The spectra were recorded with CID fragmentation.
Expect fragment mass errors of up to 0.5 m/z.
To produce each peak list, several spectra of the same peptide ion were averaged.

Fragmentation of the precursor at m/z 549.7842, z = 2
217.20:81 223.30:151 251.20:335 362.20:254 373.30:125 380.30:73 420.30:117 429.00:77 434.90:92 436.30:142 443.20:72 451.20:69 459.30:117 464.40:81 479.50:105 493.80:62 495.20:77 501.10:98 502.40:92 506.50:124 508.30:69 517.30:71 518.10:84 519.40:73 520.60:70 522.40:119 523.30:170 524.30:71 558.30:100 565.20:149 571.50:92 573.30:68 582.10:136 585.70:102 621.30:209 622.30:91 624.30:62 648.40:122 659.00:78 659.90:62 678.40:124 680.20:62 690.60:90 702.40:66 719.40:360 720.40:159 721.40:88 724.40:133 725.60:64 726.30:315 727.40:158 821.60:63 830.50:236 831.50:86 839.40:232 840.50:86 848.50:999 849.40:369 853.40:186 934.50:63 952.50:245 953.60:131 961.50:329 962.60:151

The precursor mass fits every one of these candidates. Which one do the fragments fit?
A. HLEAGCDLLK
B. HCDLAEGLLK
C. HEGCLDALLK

Answer: A
Per candidate, the matched b and y ions number 13 for A, 6 for B and 6 for C.

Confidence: 99%
Annotation:
- b(2), 251.20
- b(3)-H2O, 362.20
- y(3), 373.30
- b(3), 380.30
- b(4), 451.20
- b(5), 508.30
- y(5)-H2O, 573.30
- y(6), 648.40
- y(7)-NH3, 702.40
- y(7), 719.40
- y(7) isotope, 720.40
- b(7), 726.30
- b(7) isotope, 727.40
- b(8), 839.40
- b(8) isotope, 840.50
- y(8), 848.50
- y(8) isotope, 849.40
- b(9)-H2O, 934.50
- b(9), 952.50
- b(9) isotope, 953.60
- y(9), 961.50
- y(9) isotope, 962.60